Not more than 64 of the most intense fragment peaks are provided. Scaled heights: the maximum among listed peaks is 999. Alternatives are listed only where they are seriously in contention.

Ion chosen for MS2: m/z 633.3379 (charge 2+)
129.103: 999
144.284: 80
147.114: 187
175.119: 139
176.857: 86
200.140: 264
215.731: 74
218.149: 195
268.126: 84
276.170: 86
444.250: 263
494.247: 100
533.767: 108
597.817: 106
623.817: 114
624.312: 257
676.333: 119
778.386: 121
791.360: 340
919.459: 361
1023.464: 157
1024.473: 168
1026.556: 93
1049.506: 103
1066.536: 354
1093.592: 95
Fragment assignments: y1 147.114; y2 218.149; y4 444.250; y6 676.333; y7 791.360; y9 1066.536; y9(2+) 533.767; y10(2+) 597.817; b2 200.140; b8 919.459; y1-18 129.103; y9-17 1049.506; int. KF 276.170
Proposed peptides:
#1 AKFKDMTPEAK: 99%
Calculated monoisotopic mass: 1264.6486 Da
Explained intensity: 69%
Bond coverage: 8 of 10
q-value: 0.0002
Protein: Flagellar motor switch protein FliN (fliN, A0A4P6HRB1)
Observed mass: 1264.661 Da

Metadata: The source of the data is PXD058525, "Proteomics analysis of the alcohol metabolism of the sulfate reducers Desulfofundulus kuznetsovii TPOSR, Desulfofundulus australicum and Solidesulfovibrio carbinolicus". Sample conditions: material: cells; genotype: wild type; treatment: electron donor: ethanol; dose: 20 mM; medium: sulfate basal medium with cobalt and vitamin B12; time: mid-exponential phase. Peptides were produced with trypsin as the protease. Measured on Orbitrap Exploris 480 (HCD).